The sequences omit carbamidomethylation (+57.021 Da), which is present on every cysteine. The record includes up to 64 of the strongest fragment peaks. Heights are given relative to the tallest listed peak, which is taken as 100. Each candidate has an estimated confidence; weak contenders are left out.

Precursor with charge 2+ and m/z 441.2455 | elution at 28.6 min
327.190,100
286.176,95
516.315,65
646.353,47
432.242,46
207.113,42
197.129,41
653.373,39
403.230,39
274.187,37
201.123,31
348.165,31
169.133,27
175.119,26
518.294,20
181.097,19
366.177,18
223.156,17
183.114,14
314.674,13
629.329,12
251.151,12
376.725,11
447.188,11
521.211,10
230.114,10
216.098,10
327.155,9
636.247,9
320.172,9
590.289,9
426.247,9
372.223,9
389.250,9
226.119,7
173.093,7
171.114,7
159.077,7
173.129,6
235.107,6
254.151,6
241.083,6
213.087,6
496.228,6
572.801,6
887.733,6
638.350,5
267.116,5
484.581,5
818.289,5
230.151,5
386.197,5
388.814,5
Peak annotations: y1 at 175.119, a2 at 201.123, int HI-28 at 223.156, int HI at 251.151, y2 at 274.187, y5^2 at 327.190, b3-18 at 348.165, b3 at 366.177, y6^2 at 376.725, y3 at 403.230, prec-18^2 at 432.242, y4 at 516.315, b5-18 at 590.289, y5 at 653.373
Candidate: EVHIEVR - 99%
Modifications: none
Calculated mass: 880.4767 Da
Mass error: -0.2 ppm
Share of listed intensity explained: 47%
Bonds covered: 6 of 6
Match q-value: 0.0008

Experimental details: The sample material stems from Aquifex aeolicus. Sample conditions: strain: VF5; material: cells; medium: SME mineral medium with H2/CO2 and thiosulfate; time: late exponential phase; extract: soluble fraction. Digested with trypsin. Instrument: Q Exactive (fragmentation by HCD).